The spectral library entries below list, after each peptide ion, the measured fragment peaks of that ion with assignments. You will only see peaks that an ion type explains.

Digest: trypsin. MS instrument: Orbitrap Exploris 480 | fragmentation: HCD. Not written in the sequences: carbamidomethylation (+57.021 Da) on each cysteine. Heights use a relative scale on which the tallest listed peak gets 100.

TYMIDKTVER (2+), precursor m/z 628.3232
    104.053 Th / 13 "imm(M)"
    136.075 Th / 20 "imm(Y)"
    175.119 Th / 20 "y1"
    237.123 Th / 100 "a2"
    265.118 Th / 70 "b2"
    396.158 Th / 22 "b3"
    430.745 Th / 8 "y7++"
    496.265 Th / 49 "y8++"
    504.278 Th / 17 "y4"
    577.796 Th / 21 "y9++"
    619.310 Th / 15 "p-H2O++"
    632.374 Th / 30 "y5"
    747.399 Th / 66 "y6"
    860.483 Th / 61 "y7"
    974.502 Th / 6 "y8-NH3"
    991.523 Th / 76 "y8"
Estimated probability: 99%

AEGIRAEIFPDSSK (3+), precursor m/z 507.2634
    102.055 Th / 37 "imm(E)"
    120.081 Th / 79 "imm(F)"
    129.102 Th / 51 "y1-H2O"
    130.086 Th / 12 "y1-NH3"
    147.113 Th / 32 "y1"
    161.092 Th / 11 "y3++"
    173.092 Th / 69 "a2"
    201.087 Th / 27 "b2"
    234.145 Th / 11 "y2"
    267.131 Th / 15 "y5++"
    321.177 Th / 26 "y3"
    533.255 Th / 63 "y5"
    651.841 Th / 10 "y12-NH3++"
    660.351 Th / 100 "y12++"
    680.324 Th / 16 "y6"
    724.873 Th / 29 "y13++"
    727.373 Th / 32 "b7"
    840.456 Th / 31 "b8"
Estimated probability: 99%